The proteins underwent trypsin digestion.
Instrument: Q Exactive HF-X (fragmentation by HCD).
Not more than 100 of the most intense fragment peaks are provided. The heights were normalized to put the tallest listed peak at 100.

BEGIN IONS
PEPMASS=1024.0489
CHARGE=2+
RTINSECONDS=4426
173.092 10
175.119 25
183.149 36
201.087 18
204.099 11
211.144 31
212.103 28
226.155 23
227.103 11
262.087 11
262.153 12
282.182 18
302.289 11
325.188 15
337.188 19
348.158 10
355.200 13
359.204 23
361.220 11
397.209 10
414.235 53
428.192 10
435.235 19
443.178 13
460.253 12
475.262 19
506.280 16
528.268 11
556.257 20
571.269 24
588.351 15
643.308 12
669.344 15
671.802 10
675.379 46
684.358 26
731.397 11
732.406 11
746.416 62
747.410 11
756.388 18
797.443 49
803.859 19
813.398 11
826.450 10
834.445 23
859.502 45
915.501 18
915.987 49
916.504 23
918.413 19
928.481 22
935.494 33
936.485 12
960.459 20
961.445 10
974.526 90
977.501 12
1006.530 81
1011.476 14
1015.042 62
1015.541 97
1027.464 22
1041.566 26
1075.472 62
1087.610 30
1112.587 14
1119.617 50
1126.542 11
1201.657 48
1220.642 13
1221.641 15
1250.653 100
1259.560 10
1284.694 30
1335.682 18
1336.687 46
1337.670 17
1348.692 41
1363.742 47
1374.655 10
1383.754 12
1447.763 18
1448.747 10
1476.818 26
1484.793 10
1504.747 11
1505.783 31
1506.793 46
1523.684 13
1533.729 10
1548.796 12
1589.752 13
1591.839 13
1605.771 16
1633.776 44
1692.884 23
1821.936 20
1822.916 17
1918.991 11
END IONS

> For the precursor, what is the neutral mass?
First m/z − 1.00728, then × 2: 2046.083 Da.

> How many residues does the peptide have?
The peptide is 19 residues long.

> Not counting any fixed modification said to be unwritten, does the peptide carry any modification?
None to report.

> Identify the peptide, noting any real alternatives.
{"KPETDLIMIATGTGIAPYR": "firm, 99%"}

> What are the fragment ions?
175.119 -> y1, 226.155 -> b2, 282.182 -> IAP internal, 337.188 -> b3-H2O, 355.200 -> b3, 435.235 -> y3, 443.178 -> PETD internal, 506.280 -> y4, 556.257 -> PETDL internal, 571.269 -> b5, 669.344 -> PETDLI internal, 684.358 -> b6, 797.443 -> b7, 834.445 -> y8, 928.481 -> b8, 935.494 -> y9, 1006.530 -> y10, 1015.042 -> p-H2O^2+, 1015.541 -> p-NH3^2+, 1041.566 -> b9, 1112.587 -> b10, 1119.617 -> y11, 1250.653 -> y12, 1363.742 -> y13, 1476.818 -> y14, 1591.839 -> y15, 1692.884 -> y16, 1821.936 -> y17, 1918.991 -> y18